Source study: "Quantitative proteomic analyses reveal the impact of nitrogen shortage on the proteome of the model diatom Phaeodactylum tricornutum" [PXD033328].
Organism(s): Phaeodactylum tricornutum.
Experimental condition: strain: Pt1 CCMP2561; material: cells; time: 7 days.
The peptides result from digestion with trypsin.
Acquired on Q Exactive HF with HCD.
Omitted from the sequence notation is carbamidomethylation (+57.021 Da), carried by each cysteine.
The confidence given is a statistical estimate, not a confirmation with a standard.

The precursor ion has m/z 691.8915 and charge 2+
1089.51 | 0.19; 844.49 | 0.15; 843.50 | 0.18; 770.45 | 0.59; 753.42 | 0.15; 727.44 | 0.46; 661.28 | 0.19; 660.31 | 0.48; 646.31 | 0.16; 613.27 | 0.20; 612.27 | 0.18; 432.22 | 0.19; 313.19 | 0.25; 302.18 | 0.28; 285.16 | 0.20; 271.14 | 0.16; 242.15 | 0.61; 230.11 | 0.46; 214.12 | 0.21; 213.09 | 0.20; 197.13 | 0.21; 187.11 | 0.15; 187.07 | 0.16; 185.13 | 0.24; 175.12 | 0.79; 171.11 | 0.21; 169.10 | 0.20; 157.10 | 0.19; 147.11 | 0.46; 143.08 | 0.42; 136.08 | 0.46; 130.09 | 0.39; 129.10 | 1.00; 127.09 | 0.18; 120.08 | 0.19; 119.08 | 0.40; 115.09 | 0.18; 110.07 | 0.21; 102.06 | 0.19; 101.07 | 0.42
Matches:
1. AAVAAQTPVGK(carb)QAK, about even
Observed mass: 1381.768 Da
Peak annotations:
101.07 → Q immonium
115.09 → a2
129.10 → y1-18
130.09 → y1-17
143.08 → b2
147.11 → y1
242.15 → b3
271.14 → int. AAQ
313.19 → b4
753.42 → y7-17
770.45 → y7